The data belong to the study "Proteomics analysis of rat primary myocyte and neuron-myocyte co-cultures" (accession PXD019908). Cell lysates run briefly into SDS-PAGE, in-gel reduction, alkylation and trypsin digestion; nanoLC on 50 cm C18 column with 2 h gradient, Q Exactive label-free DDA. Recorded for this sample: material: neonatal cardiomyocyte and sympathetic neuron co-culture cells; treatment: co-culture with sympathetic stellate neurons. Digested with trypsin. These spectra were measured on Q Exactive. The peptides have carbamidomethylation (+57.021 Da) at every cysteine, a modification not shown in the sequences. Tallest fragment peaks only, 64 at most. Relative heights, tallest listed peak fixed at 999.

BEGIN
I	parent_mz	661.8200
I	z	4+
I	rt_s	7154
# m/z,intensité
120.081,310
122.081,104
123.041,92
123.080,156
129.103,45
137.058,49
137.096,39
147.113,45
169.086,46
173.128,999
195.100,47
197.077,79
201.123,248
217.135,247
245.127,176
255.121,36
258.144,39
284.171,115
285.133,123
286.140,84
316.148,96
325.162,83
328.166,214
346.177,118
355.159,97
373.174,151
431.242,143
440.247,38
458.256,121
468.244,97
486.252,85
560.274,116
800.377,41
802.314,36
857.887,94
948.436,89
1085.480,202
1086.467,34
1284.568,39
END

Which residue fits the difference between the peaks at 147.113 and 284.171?
The step is 137.058; histidine (H) has residue mass 137.059 and matches it.

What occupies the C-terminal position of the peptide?
Residue: lysine (K).

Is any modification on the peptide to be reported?
None to report.

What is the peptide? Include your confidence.
SLDGIPFTVDACGLIHCIEDFHK
Confidence: 99%
Alternatives: none in contention

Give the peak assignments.
y1 +K 147.113 | y2 +H 284.171 | y3 +F 431.242 | y7 948.436 | y8 +H 1085.480 | y13(2+) 800.377 | y14(2+) +D 857.887 | b2 +SL 201.123 | b3 +D 316.148 | b4 +G 373.174 | b5 +I 486.252 | y1-18 129.103 | b4-18 355.159 | b5-18 468.244 | a2 173.128 | int PF-28 217.135 | int PF 245.127 | int FH 285.133 | int LDG 286.140 | int PFT-18 328.166 | int PFT 346.177 | int PFTVD 560.274 | imm(F) 120.081

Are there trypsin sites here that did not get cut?
Missed cleavages: none.

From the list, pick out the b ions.
b2, b3, b4 and b5.

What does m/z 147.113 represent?
m/z 147.113 is assigned as y1, that is, the last residue (K), charge 1+.

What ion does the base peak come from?
m/z 173.128, ion a2, the first 2 residues (SL), charge 1+, minus CO.